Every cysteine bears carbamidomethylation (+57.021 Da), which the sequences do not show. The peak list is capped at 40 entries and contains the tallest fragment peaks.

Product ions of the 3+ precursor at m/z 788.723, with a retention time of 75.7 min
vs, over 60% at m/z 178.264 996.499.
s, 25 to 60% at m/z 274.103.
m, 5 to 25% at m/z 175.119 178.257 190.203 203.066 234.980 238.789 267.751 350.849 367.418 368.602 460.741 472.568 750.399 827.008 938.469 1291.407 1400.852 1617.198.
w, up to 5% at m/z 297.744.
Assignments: {"y17++": 996.499, "b3": 274.103, "b2": 203.066, "y8": 938.469, "y1": 175.119}
Best match: SDAVPSEVRDWLASTFTQQAR (highly likely)
Modifications: none; Theoretical neutral mass: 2363.1506 Da; Bond coverage: 5 of 20; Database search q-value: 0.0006; Protein match: Phosphodiesterase (PDE1B, A0A096NAN6); Precursor neutral mass: 2363.147 Da; Order taken from the database: S1-D2, P5-A13, S14-A20

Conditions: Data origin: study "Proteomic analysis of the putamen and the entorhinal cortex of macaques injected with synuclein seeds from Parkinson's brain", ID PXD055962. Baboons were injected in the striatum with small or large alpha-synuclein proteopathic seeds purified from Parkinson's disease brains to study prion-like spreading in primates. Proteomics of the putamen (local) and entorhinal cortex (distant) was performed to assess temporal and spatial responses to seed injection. The sample: organism: Papio (baboon). The digesting enzyme was trypsin. Fragmentation: HCD; instrument: Orbitrap Fusion Lumos.